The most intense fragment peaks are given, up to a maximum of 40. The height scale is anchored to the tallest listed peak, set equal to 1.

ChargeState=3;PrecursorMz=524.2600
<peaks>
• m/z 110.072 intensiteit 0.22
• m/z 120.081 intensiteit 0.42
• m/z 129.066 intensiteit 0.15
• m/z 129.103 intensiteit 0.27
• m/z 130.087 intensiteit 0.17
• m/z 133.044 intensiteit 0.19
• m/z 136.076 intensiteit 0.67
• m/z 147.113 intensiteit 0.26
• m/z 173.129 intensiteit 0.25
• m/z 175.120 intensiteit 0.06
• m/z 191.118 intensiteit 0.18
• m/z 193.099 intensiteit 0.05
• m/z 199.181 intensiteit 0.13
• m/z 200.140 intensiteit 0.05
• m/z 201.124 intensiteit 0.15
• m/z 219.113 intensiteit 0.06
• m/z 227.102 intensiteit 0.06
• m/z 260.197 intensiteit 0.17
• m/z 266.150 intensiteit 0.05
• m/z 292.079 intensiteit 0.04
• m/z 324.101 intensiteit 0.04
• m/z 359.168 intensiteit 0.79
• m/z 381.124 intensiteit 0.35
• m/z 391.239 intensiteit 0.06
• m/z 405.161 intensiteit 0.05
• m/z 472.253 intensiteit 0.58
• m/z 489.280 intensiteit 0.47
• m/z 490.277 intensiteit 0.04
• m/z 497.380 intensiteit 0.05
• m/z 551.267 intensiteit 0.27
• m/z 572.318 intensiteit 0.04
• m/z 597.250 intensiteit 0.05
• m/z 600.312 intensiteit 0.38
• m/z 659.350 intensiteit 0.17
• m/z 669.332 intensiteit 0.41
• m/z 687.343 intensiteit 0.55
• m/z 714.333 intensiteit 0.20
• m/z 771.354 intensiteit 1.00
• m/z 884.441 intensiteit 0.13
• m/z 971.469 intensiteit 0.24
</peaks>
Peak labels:
y1 +K 147.113
y2 +L 260.197
y3 +M 391.239
y4 +C(+57.02) 551.267
y5 +Y 714.333
y6 +G 771.354
y7 +L 884.441
y8 +S 971.469
b3 +RSD 359.168
b4 +L 472.253
b5 +Q 600.312
b6 +S 687.343
y1-H2O 129.103
y1-NH3 130.087
b6-H2O 669.332
a5 572.318
a6 659.350
int SL-CO 173.129
int SL 201.124
int C(+57.02)M 292.079
int YC(+57.02) 324.101
int GYC(+57.02) 381.124
int C(+57.02)ML 405.161
imm(C(cam)) 133.044
imm(Y) 136.076
Peptide: RSDLQSLGYC(+57.02)MLK
Certainty: 90%
Mods: carbamidomethylation on C10
Chemical formula: C66H111N19O21S2
Error: -3.9 ppm
Matched intensity: 78%
Organism: Homo sapiens

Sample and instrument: Sample source (organism): Homo sapiens. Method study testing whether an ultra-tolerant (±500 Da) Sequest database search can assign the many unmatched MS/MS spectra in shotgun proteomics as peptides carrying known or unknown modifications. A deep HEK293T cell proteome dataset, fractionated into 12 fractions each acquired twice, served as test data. Recorded for this sample: strain: HEK293T; material: cells; method: Q Exactive, data-dependent MS/MS. Proteolytic enzyme: trypsin. Fragmented by HCD.